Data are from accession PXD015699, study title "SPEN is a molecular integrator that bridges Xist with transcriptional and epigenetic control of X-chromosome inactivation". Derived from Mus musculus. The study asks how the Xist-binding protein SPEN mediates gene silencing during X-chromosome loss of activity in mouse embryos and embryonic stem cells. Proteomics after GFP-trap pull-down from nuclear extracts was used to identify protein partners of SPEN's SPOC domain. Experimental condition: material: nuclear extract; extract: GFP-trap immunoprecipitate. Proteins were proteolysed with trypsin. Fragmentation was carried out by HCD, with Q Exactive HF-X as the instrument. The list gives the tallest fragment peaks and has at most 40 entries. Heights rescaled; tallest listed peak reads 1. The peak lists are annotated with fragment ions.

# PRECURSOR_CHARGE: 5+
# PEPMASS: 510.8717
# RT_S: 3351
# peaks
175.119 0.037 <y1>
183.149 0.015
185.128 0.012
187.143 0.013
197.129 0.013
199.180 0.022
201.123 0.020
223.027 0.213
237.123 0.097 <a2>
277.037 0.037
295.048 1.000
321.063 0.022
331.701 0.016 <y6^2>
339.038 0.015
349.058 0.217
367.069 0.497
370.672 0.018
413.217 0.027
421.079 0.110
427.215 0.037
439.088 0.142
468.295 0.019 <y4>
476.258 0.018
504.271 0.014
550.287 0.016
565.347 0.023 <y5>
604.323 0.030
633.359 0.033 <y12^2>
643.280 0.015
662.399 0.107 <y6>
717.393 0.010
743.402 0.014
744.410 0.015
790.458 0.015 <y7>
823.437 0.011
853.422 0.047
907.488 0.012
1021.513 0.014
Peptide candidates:
* TYPEERMPLPAPALGHQPPPVPR 90%
Elemental formula: C116H180N32O31S
Monoisotopic mass: 2549.3213 Da
Precursor mass error: +0.3 ppm
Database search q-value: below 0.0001
From protein: YLP motif-containing protein 1 (Ylpm1, Q9R0I7)
Position in protein: 1027-1049
Organism: Mus musculus
Measured neutral mass: 2549.322 Da